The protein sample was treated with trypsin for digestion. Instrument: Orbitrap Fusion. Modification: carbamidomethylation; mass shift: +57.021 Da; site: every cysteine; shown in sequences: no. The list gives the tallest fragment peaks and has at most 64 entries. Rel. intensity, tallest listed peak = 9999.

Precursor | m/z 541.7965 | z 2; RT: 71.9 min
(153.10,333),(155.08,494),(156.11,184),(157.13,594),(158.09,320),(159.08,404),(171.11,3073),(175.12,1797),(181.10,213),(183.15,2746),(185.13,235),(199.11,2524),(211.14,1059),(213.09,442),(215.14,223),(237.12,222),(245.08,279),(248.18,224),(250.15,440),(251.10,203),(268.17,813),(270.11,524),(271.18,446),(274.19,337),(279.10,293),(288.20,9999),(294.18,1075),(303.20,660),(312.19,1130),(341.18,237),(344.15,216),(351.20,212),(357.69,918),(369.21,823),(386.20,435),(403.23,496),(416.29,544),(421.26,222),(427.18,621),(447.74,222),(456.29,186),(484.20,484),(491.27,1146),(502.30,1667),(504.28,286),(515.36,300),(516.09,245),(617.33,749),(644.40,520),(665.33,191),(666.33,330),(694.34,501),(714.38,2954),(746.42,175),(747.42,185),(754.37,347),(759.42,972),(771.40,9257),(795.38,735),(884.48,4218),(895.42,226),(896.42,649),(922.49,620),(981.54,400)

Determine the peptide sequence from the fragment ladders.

Precursor (2+) at m/z 541.7965: neutral mass 1081.578 Da.

y series, read from the C-terminus, beginning at water plus a proton (19.018):
y1 175.12: +156.10 = R
y2 288.20: +113.08 = L/I
y3 403.23: +115.03 = D
y4 502.30: +99.07 = V
y5 617.33: +115.03 = D
y6 714.38: +97.05 = P
y7 771.40: +57.02 = G
y8 884.48: +113.08 = L/I
y9 981.54: +97.06 = P
Last y ion to MH+: 101.05 = T

With a proton (1.007) as the starting point, the b ladder from the N-terminus reads:
b2 199.11: +198.10 = a gap, perhaps P + T
b3 312.19: +113.08 = L/I
b4 369.21: +57.02 = G
b(n) 795.38: +426.17 = a gap (residues unknown)
Remaining mass between the last b ion and MH+ - H2O: 269.20 = a gap, perhaps L/I + R

Peptide match TPLGPDVDLR; calc. mass 1081.577 Da. Caveat: nothing in these steps tells L from I.

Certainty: very high
Fragment ions: 175.12 y1 +R, 288.20 y2 +L, 403.23 y3 +D, 502.30 y4 +V, 617.33 y5 +D, 714.38 y6 +P, 357.69 y6^2, 771.40 y7 +G, 386.20 y7^2, 884.48 y8 +L, 981.54 y9 +P, 491.27 y9^2, 199.11 b2 +TP, 312.19 b3 +L, 369.21 b4 +G, 795.38 b8, 158.09 y1-NH3, 271.18 y2-NH3, 754.37 y7-NH3, 181.10 b2-H2O, 294.18 b3-H2O, 351.20 b4-H2O, 171.11 a2, 155.08 internal GP, 183.15 internal PL-CO, 211.14 internal PL, 213.09 internal PD, 268.17 internal PLG, 270.11 internal GPD, 427.18 internal PDVD